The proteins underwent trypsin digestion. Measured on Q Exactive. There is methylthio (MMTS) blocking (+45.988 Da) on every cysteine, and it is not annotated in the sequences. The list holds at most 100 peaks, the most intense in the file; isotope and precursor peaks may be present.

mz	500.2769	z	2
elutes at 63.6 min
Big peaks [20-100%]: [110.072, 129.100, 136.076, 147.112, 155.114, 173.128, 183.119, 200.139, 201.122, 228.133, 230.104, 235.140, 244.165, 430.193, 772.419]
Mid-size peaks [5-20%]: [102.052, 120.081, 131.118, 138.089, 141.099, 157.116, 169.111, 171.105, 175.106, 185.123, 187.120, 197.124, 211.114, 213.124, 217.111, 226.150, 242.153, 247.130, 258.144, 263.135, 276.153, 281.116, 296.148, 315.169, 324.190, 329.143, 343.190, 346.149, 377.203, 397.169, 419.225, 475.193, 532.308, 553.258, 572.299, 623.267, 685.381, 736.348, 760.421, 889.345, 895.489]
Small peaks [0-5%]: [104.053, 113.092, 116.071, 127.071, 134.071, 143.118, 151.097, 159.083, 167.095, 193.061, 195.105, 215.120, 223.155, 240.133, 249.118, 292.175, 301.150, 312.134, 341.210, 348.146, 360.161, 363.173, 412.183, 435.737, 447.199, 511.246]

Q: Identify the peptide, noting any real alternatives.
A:
1. NLSINDVPK (confidence 98%)

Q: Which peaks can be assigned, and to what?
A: 129.100 y1-H2O, 147.112 y1, 200.139 a2, 228.133 b2, 244.165 y2, 315.169 b3, 329.143 internal NDV, 430.193 internal SIND, 572.299 y5, 685.381 y6, 772.419 y7

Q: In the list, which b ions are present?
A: b2 and b3.

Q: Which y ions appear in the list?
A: y1, y2, y5, y6 and y7.

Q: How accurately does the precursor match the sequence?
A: Calculated m/z 500.2771 implies an error of -0.4 ppm.